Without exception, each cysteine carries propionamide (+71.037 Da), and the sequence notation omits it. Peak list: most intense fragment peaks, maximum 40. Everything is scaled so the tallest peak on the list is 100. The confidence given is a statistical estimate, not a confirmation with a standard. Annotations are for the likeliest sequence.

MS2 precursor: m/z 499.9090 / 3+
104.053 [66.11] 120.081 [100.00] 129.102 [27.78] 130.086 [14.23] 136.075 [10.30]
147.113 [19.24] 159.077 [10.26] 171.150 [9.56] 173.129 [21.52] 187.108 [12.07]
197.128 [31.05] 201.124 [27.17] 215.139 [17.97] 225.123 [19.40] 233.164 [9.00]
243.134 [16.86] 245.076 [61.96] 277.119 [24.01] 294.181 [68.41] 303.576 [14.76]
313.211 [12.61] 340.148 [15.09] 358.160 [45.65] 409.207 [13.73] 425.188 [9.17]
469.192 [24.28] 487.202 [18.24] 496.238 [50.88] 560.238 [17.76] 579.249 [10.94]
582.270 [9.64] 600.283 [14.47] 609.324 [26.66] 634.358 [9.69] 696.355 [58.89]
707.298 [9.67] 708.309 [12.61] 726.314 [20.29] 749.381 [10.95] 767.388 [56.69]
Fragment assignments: {"immonium M": 104.053, "immonium F": 120.081, "y1-18": 129.102, "y1-17": 130.086, "y1": 147.113, "int AS": 159.077, "int SL-28": 173.129, "int SL": 201.124, "a2": 215.139, "b2-18": 225.123, "b2": 243.134, "int DE": 245.076, "y2": 294.181, "b3-18": 340.148, "b3": 358.160, "y3": 409.207, "b4-18": 469.192, "b4": 487.202, "y4": 496.238, "b5-18": 582.270, "b5": 600.283, "y5": 609.324, "y6": 696.355, "y7-18": 749.381, "y7": 767.388}
Interpretation: ELDELMASLSDFK, 99%
Modifications: none
Calculated mass: 1496.7069 Da
Precursor error: -1.1 ppm
Intensity explained: 79%
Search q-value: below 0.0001
Organism: Bos taurus
Order not fixed by the main ion series: E1-L2

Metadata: The sample derives from Bos taurus. Sample details: strain: German Holstein; material: kidney cortex and medulla; medium: total mixed ration, 15% crude protein. The proteins had been digested by trypsin. These spectra were measured on Q Exactive HF.